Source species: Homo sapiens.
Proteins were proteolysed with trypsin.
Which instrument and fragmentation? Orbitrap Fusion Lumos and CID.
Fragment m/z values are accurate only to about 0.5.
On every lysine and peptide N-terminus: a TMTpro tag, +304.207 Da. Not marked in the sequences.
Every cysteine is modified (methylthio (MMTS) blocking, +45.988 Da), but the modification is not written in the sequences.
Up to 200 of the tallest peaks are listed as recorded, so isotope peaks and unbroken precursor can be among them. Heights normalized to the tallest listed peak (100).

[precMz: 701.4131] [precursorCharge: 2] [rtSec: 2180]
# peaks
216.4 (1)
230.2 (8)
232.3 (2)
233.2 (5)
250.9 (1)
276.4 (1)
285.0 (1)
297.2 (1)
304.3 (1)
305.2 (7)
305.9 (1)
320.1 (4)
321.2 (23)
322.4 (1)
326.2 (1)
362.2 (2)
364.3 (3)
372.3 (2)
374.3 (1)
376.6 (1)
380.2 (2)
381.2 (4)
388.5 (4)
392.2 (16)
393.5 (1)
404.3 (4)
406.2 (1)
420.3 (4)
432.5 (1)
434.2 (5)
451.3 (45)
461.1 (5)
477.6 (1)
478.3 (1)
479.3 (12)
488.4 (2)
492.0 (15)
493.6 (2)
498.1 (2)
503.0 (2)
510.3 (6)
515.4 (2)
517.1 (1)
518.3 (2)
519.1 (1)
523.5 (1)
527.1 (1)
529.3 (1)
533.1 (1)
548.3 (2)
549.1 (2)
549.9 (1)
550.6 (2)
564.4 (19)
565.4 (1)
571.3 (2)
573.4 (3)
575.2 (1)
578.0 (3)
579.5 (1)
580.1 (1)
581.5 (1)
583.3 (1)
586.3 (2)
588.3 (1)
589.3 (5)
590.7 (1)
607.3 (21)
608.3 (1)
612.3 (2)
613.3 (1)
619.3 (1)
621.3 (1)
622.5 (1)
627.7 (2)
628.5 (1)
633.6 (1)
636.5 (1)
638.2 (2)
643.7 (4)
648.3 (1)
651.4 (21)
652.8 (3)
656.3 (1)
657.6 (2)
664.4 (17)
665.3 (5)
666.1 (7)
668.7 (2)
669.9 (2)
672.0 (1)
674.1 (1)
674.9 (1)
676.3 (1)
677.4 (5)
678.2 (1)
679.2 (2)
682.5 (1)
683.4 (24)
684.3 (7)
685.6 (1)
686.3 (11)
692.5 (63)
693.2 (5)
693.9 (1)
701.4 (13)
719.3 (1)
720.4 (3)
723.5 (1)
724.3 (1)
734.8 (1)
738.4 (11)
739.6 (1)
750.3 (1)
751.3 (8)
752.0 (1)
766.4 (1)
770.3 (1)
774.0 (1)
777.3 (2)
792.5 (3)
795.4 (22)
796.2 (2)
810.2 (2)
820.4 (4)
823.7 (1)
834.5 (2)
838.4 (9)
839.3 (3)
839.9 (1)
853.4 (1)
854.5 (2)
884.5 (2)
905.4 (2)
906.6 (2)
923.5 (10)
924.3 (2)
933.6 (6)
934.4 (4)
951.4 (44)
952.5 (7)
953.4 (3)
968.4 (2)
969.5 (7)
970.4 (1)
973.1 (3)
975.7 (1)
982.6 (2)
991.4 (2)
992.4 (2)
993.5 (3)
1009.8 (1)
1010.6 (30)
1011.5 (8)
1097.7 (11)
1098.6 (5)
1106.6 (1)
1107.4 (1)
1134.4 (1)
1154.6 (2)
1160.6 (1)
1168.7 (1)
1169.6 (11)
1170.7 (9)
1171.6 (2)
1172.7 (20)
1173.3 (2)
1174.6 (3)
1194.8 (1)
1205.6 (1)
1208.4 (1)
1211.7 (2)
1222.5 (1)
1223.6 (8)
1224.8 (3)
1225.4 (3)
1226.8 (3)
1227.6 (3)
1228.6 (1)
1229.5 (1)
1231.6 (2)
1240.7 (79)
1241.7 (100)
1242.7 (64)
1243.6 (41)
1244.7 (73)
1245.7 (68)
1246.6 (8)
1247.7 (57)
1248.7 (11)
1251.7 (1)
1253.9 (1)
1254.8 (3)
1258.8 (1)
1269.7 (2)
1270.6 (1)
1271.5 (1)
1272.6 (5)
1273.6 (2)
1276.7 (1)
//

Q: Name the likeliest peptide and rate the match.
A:
* SSQGSSLK [almost certain]

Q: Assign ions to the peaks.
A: 451.3 y1 +K | 564.4 y2 +L | 651.4 y3 +S | 738.4 y4 +S | 795.4 y5 +G | 923.5 y6 +Q | 1010.6 y7 +S | 392.2 b1 +S | 479.3 b2 +S | 607.3 b3 +Q | 664.4 b4 +G | 751.3 b5 +S | 838.4 b6 +S | 951.4 b7 +L | 720.4 y4-H2O | 461.1 b2-H2O | 589.3 b3-H2O | 820.4 b6-H2O | 364.3 a1 | 692.5 precursor-H2O^2 | 565.4 y2 isotope | 608.3 b3 isotope | 665.3 b4 isotope | 739.6 y4 isotope | 839.3 b6 isotope | 924.3 y6 isotope | 952.5 b7 isotope | 1011.5 y7 isotope

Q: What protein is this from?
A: Testis-expressed protein 2 (TEX2, Q8IWB9), residues 384 to 391.

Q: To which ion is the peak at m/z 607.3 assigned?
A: That peak, m/z 607.3, is b3: the first 3 residues (SSQ), charge 1+.

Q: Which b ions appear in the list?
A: b1, b2, b3, b4, b5, b6 and b7.

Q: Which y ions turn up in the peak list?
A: y1, y2, y3, y4, y5, y6 and y7.